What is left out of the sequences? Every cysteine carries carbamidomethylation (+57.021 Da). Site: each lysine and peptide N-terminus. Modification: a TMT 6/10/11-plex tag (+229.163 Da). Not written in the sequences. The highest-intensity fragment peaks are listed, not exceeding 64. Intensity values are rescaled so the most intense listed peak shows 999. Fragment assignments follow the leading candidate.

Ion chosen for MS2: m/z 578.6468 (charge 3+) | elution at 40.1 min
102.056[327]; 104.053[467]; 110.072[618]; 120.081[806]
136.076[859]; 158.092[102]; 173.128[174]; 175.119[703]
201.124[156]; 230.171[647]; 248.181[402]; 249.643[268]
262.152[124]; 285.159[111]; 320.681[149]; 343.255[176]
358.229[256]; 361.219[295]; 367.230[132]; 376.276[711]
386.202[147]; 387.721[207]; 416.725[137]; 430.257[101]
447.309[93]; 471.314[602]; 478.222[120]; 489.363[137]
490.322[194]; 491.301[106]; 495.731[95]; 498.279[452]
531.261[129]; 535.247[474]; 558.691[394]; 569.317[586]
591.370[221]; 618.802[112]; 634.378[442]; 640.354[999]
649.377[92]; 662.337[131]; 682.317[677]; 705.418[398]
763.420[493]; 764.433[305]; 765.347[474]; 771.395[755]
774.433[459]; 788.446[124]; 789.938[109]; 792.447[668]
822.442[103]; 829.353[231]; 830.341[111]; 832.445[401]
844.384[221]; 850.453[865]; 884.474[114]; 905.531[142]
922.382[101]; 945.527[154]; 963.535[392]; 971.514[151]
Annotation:
* 175.12 = y1 +R
* 262.15 = y2 +S
* 361.22 = y3 +V
* 498.28 = y4 +H
* 249.64 = y4(2+)
* 569.32 = y5 +A
* 285.16 = y5(2+)
* 640.35 = y6 +A
* 320.68 = y6(2+)
* 771.40 = y7 +M
* 386.20 = y7(2+)
* 884.47 = y8 +L
* 971.51 = y9 +S
* 358.23 = b1 +Q
* 471.31 = b2 +L
* 634.38 = b3 +Y
* 763.42 = b4 +E
* 850.45 = b5 +S
* 963.54 = b6 +L
* 158.09 = y1-NH3
* 832.45 = b5-H2O
* 945.53 = b6-H2O
* 173.13 = SL-CO internal
* 201.12 = SL internal
* 102.06 = E immonium
* 104.05 = M immonium
* 110.07 = H immonium
* 136.08 = Y immonium
* 230.17 = whole tag
Assignment: QLYESLMAAHVSR - 0.99
Mods: only the fixed ones | Formula: C73[13C]4H125N20[15N]O22S | Theoretical neutral mass: 1732.9133 Da | Explained intensity: 57% | Cleavages seen: 12 of 12 | Order not shown by the fragments: none

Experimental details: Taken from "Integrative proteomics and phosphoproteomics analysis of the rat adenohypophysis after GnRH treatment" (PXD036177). Organism(s): Rattus norvegicus. The sample: material: adenohypophysis; multiplexed conditions: negative control and GnRH (gonadorelin) treated. The proteins underwent trypsin digestion. How were the spectra acquired? On Q Exactive HF, using HCD.